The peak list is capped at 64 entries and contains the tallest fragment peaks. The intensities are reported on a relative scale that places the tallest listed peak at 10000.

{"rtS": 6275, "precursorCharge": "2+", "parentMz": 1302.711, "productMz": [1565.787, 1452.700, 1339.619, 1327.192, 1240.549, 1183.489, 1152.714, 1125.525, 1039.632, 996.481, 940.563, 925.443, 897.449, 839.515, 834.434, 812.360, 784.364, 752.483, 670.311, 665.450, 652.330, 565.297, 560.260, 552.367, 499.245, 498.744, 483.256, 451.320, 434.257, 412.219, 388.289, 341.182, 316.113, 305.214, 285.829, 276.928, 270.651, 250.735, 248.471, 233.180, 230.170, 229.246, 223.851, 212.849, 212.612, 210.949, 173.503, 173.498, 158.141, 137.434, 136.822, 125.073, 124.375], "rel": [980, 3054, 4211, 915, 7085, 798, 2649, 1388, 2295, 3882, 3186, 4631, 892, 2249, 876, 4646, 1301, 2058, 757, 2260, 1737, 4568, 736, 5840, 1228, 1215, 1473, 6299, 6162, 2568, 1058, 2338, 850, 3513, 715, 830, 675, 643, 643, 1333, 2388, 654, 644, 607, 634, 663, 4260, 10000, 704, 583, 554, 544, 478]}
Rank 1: [TMTpro]-EMSC[Carbamidomethyl]IAEDVIIVTSSLTK[TMTpro] (0.99)
Molecular formula: C100[13C]14H196N22[15N]4O37S2
Calculated mass: 2603.4047 Da
Matched intensity: 65%
Backbone bonds with an ion: 17 of 17
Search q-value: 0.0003
Source protein: Coatomer subunit gamma-1 (Copg1, Q4AEF8)
Protein positions: 94-111
Observed mass: 2603.407 Da
Marked peaks: 305.214 whole tag | 316.113 int. AED | 434.257 b1 | 451.320 y1 | 552.367 y2 | 565.297 b2 | 652.330 b3 | 665.450 y3 | 752.483 y4 | 784.364 a4 | 812.360 b4 | 839.515 y5 | 897.449 a5 | 925.443 b5 | 940.563 y6 | 996.481 b6 | 1039.632 y7 | 1125.525 b7 | 1152.714 y8 | 1240.549 b8 | 1339.619 b9 | 1452.700 b10 | 1565.787 b11

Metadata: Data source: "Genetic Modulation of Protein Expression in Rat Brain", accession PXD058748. Biological source: Rattus norvegicus. The proteins underwent trypsin digestion. Instrument: Orbitrap Fusion; fragmentation: HCD.